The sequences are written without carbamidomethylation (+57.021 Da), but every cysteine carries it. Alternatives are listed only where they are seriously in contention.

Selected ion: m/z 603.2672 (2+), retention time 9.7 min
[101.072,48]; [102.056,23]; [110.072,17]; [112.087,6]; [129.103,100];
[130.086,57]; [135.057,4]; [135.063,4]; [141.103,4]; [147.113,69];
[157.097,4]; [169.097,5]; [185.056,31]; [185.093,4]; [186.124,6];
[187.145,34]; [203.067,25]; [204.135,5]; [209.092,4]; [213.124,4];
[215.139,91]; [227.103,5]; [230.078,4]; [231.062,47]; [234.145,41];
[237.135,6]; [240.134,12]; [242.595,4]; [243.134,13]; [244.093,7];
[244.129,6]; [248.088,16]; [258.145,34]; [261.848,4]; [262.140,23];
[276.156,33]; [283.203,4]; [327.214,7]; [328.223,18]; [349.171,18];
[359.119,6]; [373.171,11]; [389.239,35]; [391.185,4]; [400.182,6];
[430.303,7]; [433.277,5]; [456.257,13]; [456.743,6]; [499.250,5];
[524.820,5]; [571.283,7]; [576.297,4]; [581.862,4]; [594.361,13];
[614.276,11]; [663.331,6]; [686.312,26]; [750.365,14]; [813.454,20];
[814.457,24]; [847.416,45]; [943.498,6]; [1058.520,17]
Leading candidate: DDQPSSGAVDSK (99%)
Precursor mass error: -0.8 ppm
Backbone bonds with an ion: 8 of 11
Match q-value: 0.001
Order not fixed by the main ion series: G7-V9
Marked peaks: 129.103: y1-H2O | 147.113: y1 | 130.086: y1-NH3 | 101.072: Q immonium | 231.062: b2 | 847.416: y9 | 234.145: y2 | 203.067: a2 | 349.171: y3 | 750.365: y8 | 373.171: int AVDS | 663.331: y7 | 400.182: int QPSS | 359.119: b3 | 499.250: int PSSGAV | 576.297: y6

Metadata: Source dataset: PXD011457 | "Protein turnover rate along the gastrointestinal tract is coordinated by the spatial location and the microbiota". The sample under study is from Mus musculus. Sample conditions: treatment: germ-free. Digestion: trypsin. Note that fragmentation was by HCD.